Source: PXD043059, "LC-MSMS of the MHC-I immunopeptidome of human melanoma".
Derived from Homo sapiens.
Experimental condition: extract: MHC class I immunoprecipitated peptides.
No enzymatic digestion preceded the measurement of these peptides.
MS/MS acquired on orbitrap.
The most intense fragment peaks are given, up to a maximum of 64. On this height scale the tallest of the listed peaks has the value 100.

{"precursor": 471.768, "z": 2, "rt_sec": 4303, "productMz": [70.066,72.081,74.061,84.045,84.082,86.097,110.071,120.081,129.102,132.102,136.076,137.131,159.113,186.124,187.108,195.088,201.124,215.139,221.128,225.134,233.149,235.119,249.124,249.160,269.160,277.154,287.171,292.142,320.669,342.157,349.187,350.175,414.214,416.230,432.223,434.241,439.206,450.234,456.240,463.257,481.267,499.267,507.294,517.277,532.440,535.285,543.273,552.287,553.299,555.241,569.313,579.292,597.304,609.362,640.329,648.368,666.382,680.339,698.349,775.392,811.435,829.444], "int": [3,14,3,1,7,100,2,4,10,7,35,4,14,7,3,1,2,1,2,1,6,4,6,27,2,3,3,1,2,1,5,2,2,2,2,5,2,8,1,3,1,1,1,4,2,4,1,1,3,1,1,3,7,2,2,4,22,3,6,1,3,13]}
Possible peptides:
#1 GKTFTYLL (0.65)
#2 IYGKTFTL (0.25)
Neutral mass: 941.521 Da
What each peak is (best match):
  74.061 immonium T
  84.082 immonium K-NH3
  86.097 immonium L/I
  120.081 immonium F
  132.102 y1
  136.076 immonium Y
  186.124 b2
  221.128 internal TF-CO
  249.124 internal TF
  249.160 internal YL-CO
  269.160 b3-H2O
  277.154 internal YL
  287.171 b3
  416.230 b4-H2O
  434.241 b4
  463.257 precursor-NH3^2+
  507.294 a5
  517.277 b5-H2O
  535.285 b5
  680.339 b6-H2O
  698.349 b6
  811.435 b7